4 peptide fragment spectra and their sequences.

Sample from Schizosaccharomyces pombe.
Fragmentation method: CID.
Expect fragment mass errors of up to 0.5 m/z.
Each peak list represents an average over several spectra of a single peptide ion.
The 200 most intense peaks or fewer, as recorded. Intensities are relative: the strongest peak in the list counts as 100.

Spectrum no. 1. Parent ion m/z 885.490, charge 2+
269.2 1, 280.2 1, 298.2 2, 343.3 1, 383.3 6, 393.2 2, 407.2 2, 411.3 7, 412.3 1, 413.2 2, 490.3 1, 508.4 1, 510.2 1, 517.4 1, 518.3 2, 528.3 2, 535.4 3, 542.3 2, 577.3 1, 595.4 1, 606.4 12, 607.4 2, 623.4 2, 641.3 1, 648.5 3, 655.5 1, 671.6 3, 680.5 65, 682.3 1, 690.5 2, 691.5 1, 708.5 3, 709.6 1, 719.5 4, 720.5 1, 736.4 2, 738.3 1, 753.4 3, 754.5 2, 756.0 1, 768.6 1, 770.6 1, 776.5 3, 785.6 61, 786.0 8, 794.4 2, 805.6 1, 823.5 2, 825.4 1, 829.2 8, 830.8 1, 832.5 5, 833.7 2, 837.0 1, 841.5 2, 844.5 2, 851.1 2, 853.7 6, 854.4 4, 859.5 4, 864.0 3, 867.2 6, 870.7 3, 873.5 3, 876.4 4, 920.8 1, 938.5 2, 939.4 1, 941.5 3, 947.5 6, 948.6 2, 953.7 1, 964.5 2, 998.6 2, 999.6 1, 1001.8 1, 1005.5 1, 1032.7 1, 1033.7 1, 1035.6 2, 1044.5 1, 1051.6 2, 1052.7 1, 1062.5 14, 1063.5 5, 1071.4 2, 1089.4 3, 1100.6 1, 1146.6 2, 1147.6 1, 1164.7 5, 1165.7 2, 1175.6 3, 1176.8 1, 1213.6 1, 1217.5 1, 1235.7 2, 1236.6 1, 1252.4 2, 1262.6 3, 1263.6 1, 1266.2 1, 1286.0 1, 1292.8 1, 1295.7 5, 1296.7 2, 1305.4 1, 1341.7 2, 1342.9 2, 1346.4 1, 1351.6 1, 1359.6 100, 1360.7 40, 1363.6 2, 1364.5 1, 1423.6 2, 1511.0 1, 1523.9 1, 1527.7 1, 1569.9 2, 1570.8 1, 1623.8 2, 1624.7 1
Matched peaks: y3+ (407.2); y4+ (535.4); y5+ (606.4); y6+ (719.5); y7+ (832.5); y8+ (947.5); y9+ (1062.5); y10+ (1175.6); y11+ (1262.6); y12+ (1359.6); y14++ (785.6); y15++ (829.2); b3+ (298.2); b4+ (411.3); b7+ (708.5); b8+ (823.5); b10+ (1051.6); b11+ (1164.7); b13+ (1363.6); y4-NH3+ (518.3); b7-H2O+ (690.5); b11-H2O+ (1146.6); a4+ (383.3); y12++ or a7+ (680.5); b4+ isotope (412.3); y5+ isotope (607.4); b7-H2O+ isotope (691.5); b7+ isotope (709.6); y6+ isotope (720.5); y8+ isotope (948.6); b10+ isotope (1052.7); y9+ isotope (1063.5); b11-H2O+ isotope (1147.6); b11+ isotope (1165.7); y11+ isotope (1263.6); y12+ isotope (1360.7); b13+ isotope (1364.5)
Leading candidate: ISPIPSIDDLIAQM[Oxidation]LK - almost certain

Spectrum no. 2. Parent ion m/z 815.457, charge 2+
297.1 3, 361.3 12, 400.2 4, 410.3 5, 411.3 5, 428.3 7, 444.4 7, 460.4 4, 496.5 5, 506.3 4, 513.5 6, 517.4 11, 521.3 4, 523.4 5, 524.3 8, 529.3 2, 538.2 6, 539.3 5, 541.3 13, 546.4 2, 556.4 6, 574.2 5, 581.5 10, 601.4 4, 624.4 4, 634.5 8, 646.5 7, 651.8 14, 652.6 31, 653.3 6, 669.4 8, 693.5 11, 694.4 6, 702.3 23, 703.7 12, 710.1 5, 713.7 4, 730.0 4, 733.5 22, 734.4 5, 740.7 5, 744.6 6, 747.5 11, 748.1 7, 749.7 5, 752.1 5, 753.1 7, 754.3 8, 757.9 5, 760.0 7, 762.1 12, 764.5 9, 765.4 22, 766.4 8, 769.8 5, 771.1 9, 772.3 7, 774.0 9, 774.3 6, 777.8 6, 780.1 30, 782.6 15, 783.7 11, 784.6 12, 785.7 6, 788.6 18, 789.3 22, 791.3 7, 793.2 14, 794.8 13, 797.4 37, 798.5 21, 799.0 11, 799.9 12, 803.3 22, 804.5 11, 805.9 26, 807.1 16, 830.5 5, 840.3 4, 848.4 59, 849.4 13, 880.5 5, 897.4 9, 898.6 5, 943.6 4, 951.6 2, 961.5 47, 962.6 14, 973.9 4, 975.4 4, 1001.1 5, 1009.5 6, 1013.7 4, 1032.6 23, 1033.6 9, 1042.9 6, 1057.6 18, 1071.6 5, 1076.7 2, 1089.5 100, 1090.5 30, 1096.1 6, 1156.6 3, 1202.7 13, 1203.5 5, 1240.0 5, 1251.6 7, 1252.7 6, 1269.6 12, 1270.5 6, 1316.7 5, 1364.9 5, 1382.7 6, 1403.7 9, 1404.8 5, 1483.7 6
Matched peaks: y3+ (361.3); y4+ (460.4); y5+ (517.4); y6+ (646.5); y7+ (733.5); y8+ (848.4); y9+ (961.5); y10+ (1032.6); y11+ (1089.5); y12+ (1202.7); y13+ (1316.7); y14+ (1403.7); y14++ (702.3); b4+ (428.3); b5+ (541.3); b7+ (669.4); b8+ (782.6); b9+ (897.4); b13+ (1269.6); b14+ (1382.7); b15+ (1483.7); y8-H2O+ (830.5); y9-H2O+ (943.6); y11-H2O+ (1071.6); b4-H2O+ (410.3); b5-H2O+ (523.4); b5-NH3+ (524.3); b6-NH3+ (581.5); b8-H2O+ (764.5); b8-NH3+ (765.4); b9-NH3+ (880.5); b13-H2O+ (1251.6); a4+ (400.2); y7+ isotope (734.4); b8-NH3+ isotope (766.4); y8+ isotope (849.4); b9+ isotope (898.6); y9+ isotope (962.6); y10+ isotope (1033.6); y11+ isotope (1090.5); y12+ isotope (1203.5); b13+ isotope (1270.5); y14+ isotope (1404.8)
Leading candidate: LLSNLGAIDSEGVLTK - almost certain

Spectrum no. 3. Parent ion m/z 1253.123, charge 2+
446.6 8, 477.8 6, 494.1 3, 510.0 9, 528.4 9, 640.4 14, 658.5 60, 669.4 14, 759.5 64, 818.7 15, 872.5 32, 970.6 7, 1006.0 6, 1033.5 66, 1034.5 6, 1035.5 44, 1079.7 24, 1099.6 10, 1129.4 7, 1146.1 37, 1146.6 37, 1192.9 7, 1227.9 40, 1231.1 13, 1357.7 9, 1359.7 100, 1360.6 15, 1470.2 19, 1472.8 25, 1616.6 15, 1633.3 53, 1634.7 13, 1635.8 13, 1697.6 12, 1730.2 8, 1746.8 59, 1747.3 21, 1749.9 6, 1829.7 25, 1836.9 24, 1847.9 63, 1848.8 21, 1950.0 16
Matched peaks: y6+ (658.5); y7+ (759.5); y8+ (872.5); y9+ (1035.5); y12+ (1359.7); y13+ (1472.8); y14++ (818.7); y15+ (1749.9); y16+ (1836.9); y17+ (1950.0); b6+ (669.4); b9+ (1033.5); b10+ (1146.6); b12+ (1357.7); b15+ (1746.8); b16+ (1847.9); y6-H2O+ (640.4); b10-NH3+ (1129.4); b14-NH3+ (1616.6); b16-H2O+ (1829.7); a5+ (528.4); b9+ isotope (1034.5); y12+ isotope (1360.6); b16+ isotope (1848.8)
Leading candidate: Q[Gln->pyro-Glu]DTDILSNYINPLYLTPDGIEK - almost certain

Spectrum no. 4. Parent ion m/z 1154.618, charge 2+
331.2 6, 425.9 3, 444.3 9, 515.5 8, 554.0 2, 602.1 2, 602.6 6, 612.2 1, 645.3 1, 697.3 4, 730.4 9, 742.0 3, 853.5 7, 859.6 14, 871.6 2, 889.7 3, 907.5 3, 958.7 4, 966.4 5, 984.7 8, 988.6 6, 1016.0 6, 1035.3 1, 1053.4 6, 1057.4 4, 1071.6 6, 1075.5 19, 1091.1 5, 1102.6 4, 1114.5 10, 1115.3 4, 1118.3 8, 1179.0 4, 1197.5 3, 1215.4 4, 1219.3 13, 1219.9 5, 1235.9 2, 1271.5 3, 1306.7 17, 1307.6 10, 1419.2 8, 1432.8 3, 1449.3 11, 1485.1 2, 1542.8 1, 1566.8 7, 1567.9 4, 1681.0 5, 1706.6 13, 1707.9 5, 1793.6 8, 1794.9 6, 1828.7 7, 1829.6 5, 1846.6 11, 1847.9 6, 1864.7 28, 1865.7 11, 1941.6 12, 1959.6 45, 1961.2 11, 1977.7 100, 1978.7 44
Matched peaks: y3+ (331.2); y4+ (444.3); y6+ (602.1); y7+ (730.4); y10+ (1075.5); y12+ (1219.3); y13+ (1306.7); b14+ (1449.3); b16+ (1706.6); b17+ (1793.6); b18+ (1864.7); b19+ (1977.7); y4-H2O+ (425.9); y10-H2O+ (1057.4); y11-H2O+ (1114.5); b10-H2O+ (1071.6); b12-H2O+ (1215.4); b18-H2O+ (1846.6); b19-H2O+ (1959.6); y13+ isotope (1307.6); b18+ isotope (1865.7); b19+ isotope (1978.7)
Leading candidate: LTSTIILFLSSGSEEQSALPSK - almost certain